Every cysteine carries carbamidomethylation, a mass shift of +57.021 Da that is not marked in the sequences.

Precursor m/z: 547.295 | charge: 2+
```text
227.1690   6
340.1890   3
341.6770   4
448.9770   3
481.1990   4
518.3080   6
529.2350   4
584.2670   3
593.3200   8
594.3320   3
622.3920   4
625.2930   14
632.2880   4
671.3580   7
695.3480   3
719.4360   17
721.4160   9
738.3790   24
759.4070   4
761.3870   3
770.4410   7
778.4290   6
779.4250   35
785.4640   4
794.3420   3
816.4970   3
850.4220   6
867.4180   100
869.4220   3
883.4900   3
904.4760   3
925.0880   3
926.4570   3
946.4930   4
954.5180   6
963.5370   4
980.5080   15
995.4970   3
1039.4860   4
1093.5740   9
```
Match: LLELYWEK
Probability: 95%
Chemical formula: C54H80N10O14
Share of listed intensity explained: 43%
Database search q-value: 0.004
From protein: RNB domain-containing protein (PDIGIT_LOCUS819, A0A9W4U3Q2)
Position in protein: 1191-1198
Taxon: Periconia digitata
Neutral mass: 1092.575 Da
Order not shown by the fragments: Y5-K8
Fragment annotation: {"y4": 625.29, "y5": 738.38, "y6": 867.42, "y7": 980.51}

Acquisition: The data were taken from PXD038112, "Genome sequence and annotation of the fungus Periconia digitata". Taxon: Periconia digitata. Conditions of this sample: strain: Y3 (CNCM I-4278); material: mycelium. Proteolysis was carried out with trypsin. Mass spectrometer used: timsTOF Pro.